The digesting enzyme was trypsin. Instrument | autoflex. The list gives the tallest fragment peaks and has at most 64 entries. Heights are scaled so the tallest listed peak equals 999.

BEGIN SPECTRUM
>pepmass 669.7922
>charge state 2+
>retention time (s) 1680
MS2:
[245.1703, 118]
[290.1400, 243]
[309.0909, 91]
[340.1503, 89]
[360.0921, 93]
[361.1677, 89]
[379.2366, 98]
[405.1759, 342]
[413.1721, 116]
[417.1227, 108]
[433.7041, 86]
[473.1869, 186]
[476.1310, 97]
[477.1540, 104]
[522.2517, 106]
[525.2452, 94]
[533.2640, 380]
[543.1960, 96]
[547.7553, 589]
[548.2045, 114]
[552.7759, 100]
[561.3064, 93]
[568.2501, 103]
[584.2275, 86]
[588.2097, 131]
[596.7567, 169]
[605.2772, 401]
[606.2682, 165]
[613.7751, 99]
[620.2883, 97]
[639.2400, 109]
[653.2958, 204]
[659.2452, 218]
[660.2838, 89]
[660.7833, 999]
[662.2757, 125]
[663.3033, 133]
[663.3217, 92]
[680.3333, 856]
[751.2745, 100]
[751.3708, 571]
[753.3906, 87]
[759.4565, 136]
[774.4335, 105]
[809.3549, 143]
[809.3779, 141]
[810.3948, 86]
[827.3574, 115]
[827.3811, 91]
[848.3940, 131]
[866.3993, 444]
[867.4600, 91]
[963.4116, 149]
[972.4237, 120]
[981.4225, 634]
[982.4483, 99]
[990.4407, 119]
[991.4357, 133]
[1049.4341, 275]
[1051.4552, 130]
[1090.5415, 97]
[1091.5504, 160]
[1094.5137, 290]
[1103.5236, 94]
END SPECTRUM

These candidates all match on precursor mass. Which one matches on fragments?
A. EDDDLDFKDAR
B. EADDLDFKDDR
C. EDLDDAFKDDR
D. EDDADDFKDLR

Choose C, EDLDDAFKDDR. Tally of matched b and y ions: 5 for A, 6 for B, 14 for C and 3 for D.

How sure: 0.99
Assignments:
- 340.1503: b3-H2O
- 405.1759: y3
- 433.7041: y7²⁺
- 473.1869: b4
- 533.2640: y4
- 547.7553: y9²⁺
- 588.2097: b5
- 596.7567: y10-NH3²⁺
- 605.2772: y10²⁺
- 659.2452: b6
- 660.7833: precursor-H2O²⁺
- 663.3033: y5-NH3
- 680.3333: y5
- 751.3708: y6
- 848.3940: y7-H2O
- 866.3993: y7
- 963.4116: y8-H2O
- 981.4225: y8
- 1049.4341: b9
- 1094.5137: y9